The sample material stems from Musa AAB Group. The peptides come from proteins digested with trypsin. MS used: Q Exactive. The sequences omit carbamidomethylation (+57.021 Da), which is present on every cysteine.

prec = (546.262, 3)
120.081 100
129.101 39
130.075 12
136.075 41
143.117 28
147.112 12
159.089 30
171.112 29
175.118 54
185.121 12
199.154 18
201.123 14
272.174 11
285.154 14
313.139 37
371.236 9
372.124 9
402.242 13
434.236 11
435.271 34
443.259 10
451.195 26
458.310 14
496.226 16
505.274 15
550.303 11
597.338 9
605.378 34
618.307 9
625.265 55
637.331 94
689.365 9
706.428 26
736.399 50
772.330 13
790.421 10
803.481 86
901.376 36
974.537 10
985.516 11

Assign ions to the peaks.
175.118 y1, 435.271 y3, 550.303 y4, 637.331 y5, 736.399 y6, 496.226 b4, 625.265 b5, 313.139 b5++, 772.330 b6, 901.376 b7, 451.195 b7++, 120.081 immonium F

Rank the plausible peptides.
SRHDEFEVSDFLR
Probability: 99%